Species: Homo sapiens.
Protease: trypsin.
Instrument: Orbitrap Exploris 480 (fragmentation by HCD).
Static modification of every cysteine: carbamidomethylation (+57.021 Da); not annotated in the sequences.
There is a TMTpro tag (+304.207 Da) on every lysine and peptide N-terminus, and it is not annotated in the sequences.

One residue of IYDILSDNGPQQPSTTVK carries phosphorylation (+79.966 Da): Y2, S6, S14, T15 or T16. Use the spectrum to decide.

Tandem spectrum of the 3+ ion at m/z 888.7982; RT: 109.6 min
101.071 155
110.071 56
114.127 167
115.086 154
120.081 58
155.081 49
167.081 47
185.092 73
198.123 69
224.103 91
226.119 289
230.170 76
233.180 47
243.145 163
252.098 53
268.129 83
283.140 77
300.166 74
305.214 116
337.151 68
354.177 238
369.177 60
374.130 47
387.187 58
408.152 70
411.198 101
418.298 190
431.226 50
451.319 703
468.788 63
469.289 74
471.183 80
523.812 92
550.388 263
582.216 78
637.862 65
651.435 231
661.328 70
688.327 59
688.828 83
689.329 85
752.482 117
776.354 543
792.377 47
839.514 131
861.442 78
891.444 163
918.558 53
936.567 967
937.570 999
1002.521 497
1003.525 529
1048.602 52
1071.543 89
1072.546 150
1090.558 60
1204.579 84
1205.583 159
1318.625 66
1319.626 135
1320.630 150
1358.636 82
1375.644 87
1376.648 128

There is a fit between b2 at 661.328, b3 at 776.354 and b5 at 1002.521 and Y2, and none between b2 at 661.328, b3 at 776.354 and b5 at 1002.521 and S6. Ion(s) b3 at 776.354, y6 at 936.567 and b5 at 1002.521: match for Y2, no match for S14. Compatible with b3 at 776.354, y6 at 936.567 and b5 at 1002.521: Y2. Not compatible: T15. The site is Y2, and the peptide is written IY(+79.97)DILSDNGPQQPSTTVK.

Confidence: 99%
Annotated peaks: 101.071: imm Q, 155.081: int. GP, 167.081: int. PS-H2O, 185.092: int. PS, 198.123: int. PQ-CO, 226.119: int. PQ, 283.140: int. GPQ, 305.214: whole tag, 354.177: int. PQQ, 374.130: int. SDNG, 387.187: int. PSTT, 411.198: int. GPQQ, 418.298: b1, 451.319: y1, 468.788: y6²⁺, 469.289: y6²⁺ M+1, 523.812: y7-H2O²⁺, 550.388: y2, 651.435: y3, 661.328: b2, 752.482: y4, 776.354: b3, 839.514: y5, 918.558: y6-H2O, 936.567: y6, 937.570: y6 M+1, 1002.521: b5, 1003.525: b5 M+1, 1071.543: b6-H2O, 1204.579: b7, 1318.625: b8, 1375.644: b9, 1376.648: b9 M+1